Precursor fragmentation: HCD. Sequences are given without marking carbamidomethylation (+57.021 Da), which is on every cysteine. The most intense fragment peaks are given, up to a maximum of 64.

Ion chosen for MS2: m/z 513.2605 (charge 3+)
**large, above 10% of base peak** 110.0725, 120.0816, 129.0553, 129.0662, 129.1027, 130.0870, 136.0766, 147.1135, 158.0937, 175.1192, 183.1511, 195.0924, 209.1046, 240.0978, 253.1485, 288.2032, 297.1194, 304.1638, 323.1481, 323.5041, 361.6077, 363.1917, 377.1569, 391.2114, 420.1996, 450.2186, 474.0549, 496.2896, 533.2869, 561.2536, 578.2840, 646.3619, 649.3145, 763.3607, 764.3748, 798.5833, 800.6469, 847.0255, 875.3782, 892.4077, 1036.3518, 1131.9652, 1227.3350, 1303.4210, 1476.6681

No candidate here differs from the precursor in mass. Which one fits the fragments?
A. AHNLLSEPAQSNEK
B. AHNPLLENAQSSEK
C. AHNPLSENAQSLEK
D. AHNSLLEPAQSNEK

Option B: AHNPLLENAQSSEK. The number of matched b and y ions is 3 for A, 12 for B, 5 for C and 3 for D.

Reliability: confident, 99%
Annotation:
ion	m/z
H immonium	110.0725
y1-H2O	129.1027
y1-NH3	130.0870
y1	147.1135
b2	209.1046
b3	323.1481
y3	363.1917
b4	420.1996
y4	450.2186
b5	533.2869
y5-NH3	561.2536
y5	578.2840
b6	646.3619
y6	649.3145
y7	763.3607
y8-NH3	875.3782
y8	892.4077